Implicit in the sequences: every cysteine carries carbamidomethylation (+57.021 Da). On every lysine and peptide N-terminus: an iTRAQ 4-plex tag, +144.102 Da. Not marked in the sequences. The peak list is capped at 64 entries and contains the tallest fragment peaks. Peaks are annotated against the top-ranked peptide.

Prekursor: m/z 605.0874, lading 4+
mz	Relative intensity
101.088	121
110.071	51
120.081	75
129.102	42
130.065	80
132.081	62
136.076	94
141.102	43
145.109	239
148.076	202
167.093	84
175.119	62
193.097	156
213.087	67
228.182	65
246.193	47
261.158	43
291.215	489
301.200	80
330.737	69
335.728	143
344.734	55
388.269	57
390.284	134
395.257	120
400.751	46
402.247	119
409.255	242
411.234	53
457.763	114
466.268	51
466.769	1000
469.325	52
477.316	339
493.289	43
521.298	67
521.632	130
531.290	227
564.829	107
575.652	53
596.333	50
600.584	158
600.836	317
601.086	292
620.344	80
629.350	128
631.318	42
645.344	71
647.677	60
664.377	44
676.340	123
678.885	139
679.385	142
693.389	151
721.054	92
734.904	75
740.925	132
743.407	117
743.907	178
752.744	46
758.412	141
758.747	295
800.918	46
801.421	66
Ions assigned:
291.215	y1 +K
390.284	y2 +V
477.316	y3 +S
693.389	y5 +SE
564.829	y7^2+ +KY
629.350	y8^2+ +E
678.885	y9^2+ +V
743.407	y10^2+ +E
800.918	y11^2+ +D
344.734	b4^2+
409.255	b5^2+ +E
466.769	b6^2+ +D
531.290	b7^2+ +E
645.344	b9^2+ +VE
521.298	b10^3+ +K
575.652	b11^3+ +Y
647.677	b13^3+ +SE
620.344	y8-18^2+
335.728	b4-18^2+
457.763	b6-18^2+
600.584	parent-18^4+
600.836	parent-17^4+
402.247	int. EK
664.377	int. VEKY
136.076	Y immonium
145.109	cleaved tag
601.086	parent-17^4+ isotope
679.385	y9^2+ isotope
743.907	y10^2+ isotope
801.421	y11^2+ isotope
Ranking:
1) LKGTEDEVEKYSESVK	0.99
Modifications: only the fixed ones; Precursor error: +0.8 ppm; Share of listed intensity explained: 65%; Bond coverage: 11 of 15; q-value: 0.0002; Protein match: Tropomyosin beta chain (TPM2, P07951); Position in protein: 50-65; Species: Homo sapiens; Order not shown by the fragments: L1-T4, S12-E13

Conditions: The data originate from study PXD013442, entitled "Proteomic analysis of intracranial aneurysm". Species of origin: Homo sapiens. Recorded for this sample: material: brain vessel tissue; groups in itraq mix: control and three intracranial aneurysm subgroups (pooled). The digestion used trypsin. The spectra come from LTQ Orbitrap, and fragmentation was by HCD.